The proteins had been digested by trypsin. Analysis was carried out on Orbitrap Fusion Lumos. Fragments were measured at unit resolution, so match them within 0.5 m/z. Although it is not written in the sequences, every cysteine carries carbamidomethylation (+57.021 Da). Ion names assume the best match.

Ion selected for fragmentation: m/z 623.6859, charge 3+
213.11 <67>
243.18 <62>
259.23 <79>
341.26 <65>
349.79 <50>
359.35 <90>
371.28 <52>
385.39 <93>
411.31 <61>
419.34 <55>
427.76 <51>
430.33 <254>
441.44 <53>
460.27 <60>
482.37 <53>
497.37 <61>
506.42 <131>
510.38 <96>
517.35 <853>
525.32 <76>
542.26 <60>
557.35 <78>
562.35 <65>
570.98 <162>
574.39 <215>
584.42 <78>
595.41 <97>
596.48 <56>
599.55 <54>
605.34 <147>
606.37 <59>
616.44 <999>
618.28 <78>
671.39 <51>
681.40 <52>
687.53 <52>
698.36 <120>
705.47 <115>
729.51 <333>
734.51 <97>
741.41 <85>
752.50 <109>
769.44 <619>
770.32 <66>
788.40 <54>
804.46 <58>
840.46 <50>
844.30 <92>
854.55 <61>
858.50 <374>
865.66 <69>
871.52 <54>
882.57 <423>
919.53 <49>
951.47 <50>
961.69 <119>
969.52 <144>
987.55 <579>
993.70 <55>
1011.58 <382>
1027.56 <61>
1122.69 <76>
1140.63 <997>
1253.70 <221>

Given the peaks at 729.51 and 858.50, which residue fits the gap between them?
gap=128.99; residue=glutamate (E); residue mass=129.04

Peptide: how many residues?
Residue count: 17.

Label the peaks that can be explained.
616.44 [y6] | 1140.63 [b10] | 517.35 [y5] | 769.44 [b7] | 987.55 [y9] | 882.57 [b8] | 1011.58 [b9] | 858.50 [y8] | 729.51 [y7] | 430.33 [y4] | 1253.70 [b11] | 570.98 [b10^2] | 506.42 [b9^2] | 698.36 [b6] | 752.50 [b7-NH3] | 385.39 [b7^2] | 359.35 [y3] | 741.41 [a7] | 259.23 [y5^2] | 584.42 [b5] | 1122.69 [b10-H2O] | 770.32 [b7 13C] | 497.37 [b9-H2O^2] | 681.40 [b6-NH3] | 349.79 [b6^2]

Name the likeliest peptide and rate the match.
1. KVINENAIEEIVSAIAR 99%

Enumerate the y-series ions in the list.
y3, y4, y5, y6, y7, y8 and y9.